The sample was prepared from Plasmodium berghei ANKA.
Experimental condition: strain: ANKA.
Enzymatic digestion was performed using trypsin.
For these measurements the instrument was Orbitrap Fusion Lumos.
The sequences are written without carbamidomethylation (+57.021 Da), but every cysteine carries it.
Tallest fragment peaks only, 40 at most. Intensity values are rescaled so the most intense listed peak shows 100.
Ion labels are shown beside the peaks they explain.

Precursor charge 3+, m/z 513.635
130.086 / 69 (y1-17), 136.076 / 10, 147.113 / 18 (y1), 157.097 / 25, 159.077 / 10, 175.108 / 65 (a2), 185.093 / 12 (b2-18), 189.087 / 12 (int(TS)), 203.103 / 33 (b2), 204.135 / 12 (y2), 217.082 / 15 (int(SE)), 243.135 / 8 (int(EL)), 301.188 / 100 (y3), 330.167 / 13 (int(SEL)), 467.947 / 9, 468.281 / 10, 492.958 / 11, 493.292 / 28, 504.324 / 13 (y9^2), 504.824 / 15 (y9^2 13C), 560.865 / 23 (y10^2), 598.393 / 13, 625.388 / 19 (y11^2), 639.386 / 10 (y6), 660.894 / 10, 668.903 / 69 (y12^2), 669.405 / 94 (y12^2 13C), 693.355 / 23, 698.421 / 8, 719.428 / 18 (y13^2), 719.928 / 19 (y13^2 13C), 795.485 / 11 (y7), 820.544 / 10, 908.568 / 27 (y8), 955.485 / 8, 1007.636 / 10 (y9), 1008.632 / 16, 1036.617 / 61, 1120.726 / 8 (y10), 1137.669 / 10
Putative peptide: TTSELVLRPIQPGK [0.99]
Modifications: none | Formula: C68H119N19O21 | Calculated mass: 1537.8828 Da | Cleavages seen: 11 of 13 | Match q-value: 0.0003 | Organism: Plasmodium berghei | Residues the ladder does not order: P9-Q11